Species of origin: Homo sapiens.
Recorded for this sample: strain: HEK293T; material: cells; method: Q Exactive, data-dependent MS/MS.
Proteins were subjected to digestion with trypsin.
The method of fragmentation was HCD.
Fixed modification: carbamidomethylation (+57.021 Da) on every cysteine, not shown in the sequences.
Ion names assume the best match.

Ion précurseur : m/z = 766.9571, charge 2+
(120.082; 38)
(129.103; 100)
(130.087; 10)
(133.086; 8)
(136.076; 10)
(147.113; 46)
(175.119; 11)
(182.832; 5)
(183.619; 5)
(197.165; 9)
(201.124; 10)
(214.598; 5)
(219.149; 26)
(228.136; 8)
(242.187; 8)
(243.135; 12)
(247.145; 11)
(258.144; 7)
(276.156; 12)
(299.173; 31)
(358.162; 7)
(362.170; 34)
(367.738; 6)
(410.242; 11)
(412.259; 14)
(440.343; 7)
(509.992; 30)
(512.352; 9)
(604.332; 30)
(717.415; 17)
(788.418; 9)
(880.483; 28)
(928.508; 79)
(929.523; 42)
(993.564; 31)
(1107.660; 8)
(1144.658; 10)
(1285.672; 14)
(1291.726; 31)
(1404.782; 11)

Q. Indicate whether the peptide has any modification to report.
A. No.

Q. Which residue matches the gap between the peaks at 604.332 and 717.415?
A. The two peaks differ by 113.083; this matches leucine or isoleucine (L/I), residue mass 113.084.

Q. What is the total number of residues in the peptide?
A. Residues: 13.

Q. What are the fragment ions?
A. 129.103 y(1)-H2O | 147.113 y(1) | 299.173 int LGQ | 1291.726 y(11) | 993.564 y(8) | 604.332 y(5) | 880.483 y(7) | 717.415 y(6) | 412.259 int LGQL | 276.156 y(2) | 410.242 b(4)-NH3 | 130.087 y(1)-NH3 | 136.076 immonium Y | 242.187 b(2) | 258.144 y(2)-H2O

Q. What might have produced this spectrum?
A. KLGQLLYLTNLEK (prob. 99%)

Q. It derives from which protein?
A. E3 ubiquitin-protein ligase SHPRH (SHPRH, Q149N8), residues 1406 to 1418.

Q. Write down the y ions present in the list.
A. y1, y2, y5, y6, y7, y8 and y11.